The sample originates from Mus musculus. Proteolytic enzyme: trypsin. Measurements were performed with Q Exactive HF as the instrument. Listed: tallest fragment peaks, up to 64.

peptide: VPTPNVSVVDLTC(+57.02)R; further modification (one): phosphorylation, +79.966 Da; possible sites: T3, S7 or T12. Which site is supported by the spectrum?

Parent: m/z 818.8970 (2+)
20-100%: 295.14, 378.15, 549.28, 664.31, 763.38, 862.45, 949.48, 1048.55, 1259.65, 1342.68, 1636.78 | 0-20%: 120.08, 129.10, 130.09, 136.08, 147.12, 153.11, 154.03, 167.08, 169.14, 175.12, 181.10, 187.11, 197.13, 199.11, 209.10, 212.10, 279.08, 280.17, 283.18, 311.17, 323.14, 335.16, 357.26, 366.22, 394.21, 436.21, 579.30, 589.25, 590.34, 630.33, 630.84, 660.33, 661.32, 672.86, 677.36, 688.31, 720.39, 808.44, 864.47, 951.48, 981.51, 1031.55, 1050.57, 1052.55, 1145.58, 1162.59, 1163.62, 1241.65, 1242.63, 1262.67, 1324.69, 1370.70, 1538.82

The signal assigned to y8+ at 949.48, y9+ at 1048.55 and y11+ at 1259.65 is compatible with T3 and not with S7. The fragment evidence, y8+ at 949.48, y9+ at 1048.55 and y11+ at 1259.65, agrees with T3 but not with T12. With the modification at T3, the peptide reads VPT(+79.97)PNVSVVDLTC(+57.02)R.

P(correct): 99%
Peak assignments: {"a2+": 169.14, "y1+": 175.12, "int VS": 187.11, "b2+": 197.13, "int PN": 212.10, "int PT(+79.97)": 279.08, "b3-H3PO4+": 280.17, "int PNV": 311.17, "y2+": 335.16, "b3+": 378.15, "y4+": 549.28, "y11++": 630.33, "y5+": 664.31, "b7-H3PO4+": 677.36, "b6+": 688.31, "y6+": 763.38, "y7+": 862.45, "y8+": 949.48, "y9+": 1048.55, "y10-NH3+": 1145.58, "y10+": 1162.59, "y11-H2O+": 1241.65, "y11-NH3+": 1242.63, "y11+": 1259.65, "y12-H3PO4+": 1342.68, "p+": 1636.78}